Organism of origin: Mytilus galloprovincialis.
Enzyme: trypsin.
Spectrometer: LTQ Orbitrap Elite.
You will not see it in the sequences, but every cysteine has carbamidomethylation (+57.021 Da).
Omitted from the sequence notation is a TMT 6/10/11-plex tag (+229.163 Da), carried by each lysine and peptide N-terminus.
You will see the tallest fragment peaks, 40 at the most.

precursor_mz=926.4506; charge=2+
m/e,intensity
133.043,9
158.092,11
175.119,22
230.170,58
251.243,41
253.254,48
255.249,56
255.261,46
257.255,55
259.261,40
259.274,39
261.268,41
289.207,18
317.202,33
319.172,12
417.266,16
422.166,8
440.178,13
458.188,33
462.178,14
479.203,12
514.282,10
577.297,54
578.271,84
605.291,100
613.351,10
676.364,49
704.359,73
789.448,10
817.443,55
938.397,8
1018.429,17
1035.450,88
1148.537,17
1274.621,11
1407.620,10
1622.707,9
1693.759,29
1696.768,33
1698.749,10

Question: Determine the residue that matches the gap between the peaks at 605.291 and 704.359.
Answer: Delta = 99.068; match: valine (V) (residue mass 99.068).

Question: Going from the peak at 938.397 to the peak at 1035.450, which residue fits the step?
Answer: The gap amounts to 97.053; the matching residue is proline (P) at residue mass 97.053.

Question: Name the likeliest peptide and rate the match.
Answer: SQCVLPGSTDVCSGR - firm, 99%

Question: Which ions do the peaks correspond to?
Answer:
m/z 175.119: y1+
m/z 319.172: y3+
m/z 479.203: y4+
m/z 578.271: y5+
m/z 938.397: y9+
m/z 1035.450: y10+
m/z 1148.537: y11+
m/z 317.202: b1+
m/z 605.291: b3+
m/z 704.359: b4+
m/z 817.443: b5+
m/z 1274.621: b10+
m/z 158.092: y1-NH3+
m/z 462.178: y4-NH3+
m/z 1018.429: y10-NH3+
m/z 289.207: a1+
m/z 417.266: a2+
m/z 577.297: a3+
m/z 676.364: a4+
m/z 789.448: a5+
m/z 458.188: internal PGSTD
m/z 133.043: immonium C(cam)
m/z 230.170: cleaved tag

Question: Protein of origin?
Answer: Integrin beta 1 (MGAL_10B078664, A0A8B6HA96), residues 37 to 51.